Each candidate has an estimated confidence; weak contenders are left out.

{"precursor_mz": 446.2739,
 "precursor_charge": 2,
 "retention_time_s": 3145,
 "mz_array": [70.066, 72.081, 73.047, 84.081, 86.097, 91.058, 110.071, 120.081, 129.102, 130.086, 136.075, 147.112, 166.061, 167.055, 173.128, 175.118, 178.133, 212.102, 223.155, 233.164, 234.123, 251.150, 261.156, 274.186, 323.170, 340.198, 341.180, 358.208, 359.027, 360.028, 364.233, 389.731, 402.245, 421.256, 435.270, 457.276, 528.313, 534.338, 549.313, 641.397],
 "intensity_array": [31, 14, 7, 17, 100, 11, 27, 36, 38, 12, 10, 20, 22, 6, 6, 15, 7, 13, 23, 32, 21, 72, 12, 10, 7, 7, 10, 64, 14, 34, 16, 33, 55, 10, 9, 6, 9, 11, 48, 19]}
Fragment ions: y1 +K at 147.112, y2 +N at 261.156, y3 +P at 358.208, y4 +V at 457.276, y5 +A at 528.313, y6 +L at 641.397, y7^2+ +H at 389.731, b2 +LH at 251.150, b3 +L at 364.233, b4 +A at 435.270, b5 +V at 534.338, y1-18 at 129.102, y1-17 at 130.086, y3-18 at 340.198, y3-17 at 341.180, a2 at 223.155, PN internal at 212.102, HLAV internal at 421.256, imm(P) at 70.066, imm(V) at 72.081, imm(K-17) at 84.081, imm(L/I) at 86.097, imm(H) at 110.071
Putative peptide: LHLAVPNK [0.99]
Theoretical neutral mass: 890.5338 Da
Mass error: -0.6 ppm
Backbone bonds with an ion: 7 of 7
Residues whose order the peaks leave open: none

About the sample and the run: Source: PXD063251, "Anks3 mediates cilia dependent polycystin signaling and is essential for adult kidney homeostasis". The sample under study is from Mus musculus. Conditions of this sample: strain: Pkd1 flox/flox; Pax8rtTA; TetOCre; material: primary kidney cell culture; extract: anti-Anks3 immunoprecipitate, 75 kDa gel band. The sample was digested using trypsin. For these measurements the instrument was Q Exactive Plus.